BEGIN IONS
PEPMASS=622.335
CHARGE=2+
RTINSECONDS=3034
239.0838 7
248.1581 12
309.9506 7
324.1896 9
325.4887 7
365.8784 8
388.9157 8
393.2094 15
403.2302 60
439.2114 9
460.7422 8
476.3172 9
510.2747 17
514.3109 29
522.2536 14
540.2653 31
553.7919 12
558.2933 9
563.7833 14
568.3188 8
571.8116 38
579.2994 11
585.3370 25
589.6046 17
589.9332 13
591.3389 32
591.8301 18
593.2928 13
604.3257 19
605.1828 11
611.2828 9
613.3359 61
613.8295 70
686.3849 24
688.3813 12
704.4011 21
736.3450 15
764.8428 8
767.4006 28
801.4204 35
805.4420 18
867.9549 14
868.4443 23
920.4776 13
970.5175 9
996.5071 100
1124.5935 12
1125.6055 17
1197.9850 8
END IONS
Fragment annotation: 248.1581 y2; 704.4011 y6; 805.4420 y7; 403.2302 y7++; 920.4776 y8; 460.7422 y8++; 510.2747 y9++; 324.1896 b3; 439.2114 b4; 540.2653 b5; 767.4006 b7; 868.4443 b8; 996.5071 b9; 1124.5935 b10; 686.3849 y6-H2O; 558.2933 y10-NH3++; 522.2536 b5-H2O; 593.2928 b6-H2O; 553.7919 b10-H2O++; 613.3359 p-H2O++; 613.8295 p-NH3++
Putative peptide: [Gln->pyro-Glu]-QLVDTARTQKT (confidence 0.99)
Chemical formula: C52H90N16O19
Share of listed intensity explained: 57%
Cleavages seen: 8 of 10
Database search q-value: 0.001
Source protein: Eukaryotic translation initiation factor 3 subunit D (EIF3D, O15371)
Protein positions: 81-91

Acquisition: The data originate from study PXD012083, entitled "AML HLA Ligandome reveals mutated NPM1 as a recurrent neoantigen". The sample was prepared from Homo sapiens. Sample details: material: peripheral blood mononuclear cells; clinical group: acute myeloid leukemia; extract: HLA-bound peptides (immunoprecipitation). Sample preparation did not include digestion with a protease. The data were collected using CID fragmentation.